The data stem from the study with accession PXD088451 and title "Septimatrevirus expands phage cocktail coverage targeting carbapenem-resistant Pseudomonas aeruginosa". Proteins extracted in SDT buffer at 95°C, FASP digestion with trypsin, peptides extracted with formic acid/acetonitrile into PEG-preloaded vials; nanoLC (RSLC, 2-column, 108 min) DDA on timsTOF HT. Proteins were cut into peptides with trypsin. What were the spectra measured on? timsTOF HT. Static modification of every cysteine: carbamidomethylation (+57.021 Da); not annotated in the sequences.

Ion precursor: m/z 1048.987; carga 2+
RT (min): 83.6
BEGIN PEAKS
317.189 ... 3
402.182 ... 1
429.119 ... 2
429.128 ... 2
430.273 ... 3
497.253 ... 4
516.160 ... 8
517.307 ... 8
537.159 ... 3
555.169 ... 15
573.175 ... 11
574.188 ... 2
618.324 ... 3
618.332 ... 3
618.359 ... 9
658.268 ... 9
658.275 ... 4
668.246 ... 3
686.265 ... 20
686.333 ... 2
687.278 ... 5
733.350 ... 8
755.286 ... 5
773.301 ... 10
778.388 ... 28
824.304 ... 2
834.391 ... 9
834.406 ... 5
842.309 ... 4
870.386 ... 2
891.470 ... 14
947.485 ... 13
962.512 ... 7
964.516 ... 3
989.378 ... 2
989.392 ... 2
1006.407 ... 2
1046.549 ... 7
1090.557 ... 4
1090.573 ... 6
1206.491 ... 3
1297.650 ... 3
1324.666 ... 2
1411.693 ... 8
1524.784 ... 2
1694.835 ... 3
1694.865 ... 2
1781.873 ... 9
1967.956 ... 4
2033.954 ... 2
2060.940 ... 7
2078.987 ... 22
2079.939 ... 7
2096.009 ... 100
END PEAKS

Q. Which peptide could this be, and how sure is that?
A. (-17.03)-QSDDSGISSFQALCTSLAAR
ID confidence: very strong

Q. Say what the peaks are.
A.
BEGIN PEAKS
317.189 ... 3 y(3)
402.182 ... 1 unknown
429.119 ... 2 unknown
429.128 ... 2 b(4)
430.273 ... 3 y(4)
497.253 ... 4 unknown
516.160 ... 8 b(5)
517.307 ... 8 y(5)
537.159 ... 3 unknown
555.169 ... 15 b(6)-H2O
573.175 ... 11 b(6)
574.188 ... 2 unknown
618.324 ... 3 unknown
618.332 ... 3 unknown
618.359 ... 9 y(6)
658.268 ... 9 a(7)
658.275 ... 4 unknown
668.246 ... 3 b(7)-H2O
686.265 ... 20 b(7)
686.333 ... 2 unknown
687.278 ... 5 unknown
733.350 ... 8 unknown
755.286 ... 5 b(8)-H2O
773.301 ... 10 b(8)
778.388 ... 28 y(7)
824.304 ... 2 unknown
834.391 ... 9 unknown
834.406 ... 5 unknown
842.309 ... 4 b(9)-H2O
870.386 ... 2 unknown
891.470 ... 14 y(8)
947.485 ... 13 unknown
962.512 ... 7 y(9)
964.516 ... 3 unknown
989.378 ... 2 b(10)-H2O
989.392 ... 2 unknown
1006.407 ... 2 unknown
1046.549 ... 7 unknown
1090.557 ... 4 unknown
1090.573 ... 6 y(10)
1206.491 ... 3 b(12)
1297.650 ... 3 unknown
1324.666 ... 2 y(12)
1411.693 ... 8 y(13)
1524.784 ... 2 y(14)
1694.835 ... 3 unknown
1694.865 ... 2 unknown
1781.873 ... 9 unknown
1967.956 ... 4 unknown
2033.954 ... 2 unknown
2060.940 ... 7 unknown
2078.987 ... 22 unknown
2079.939 ... 7 unknown
2096.009 ... 100 unknown
END PEAKS

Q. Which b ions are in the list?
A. b4, b5, b6, b7, b8 and b12.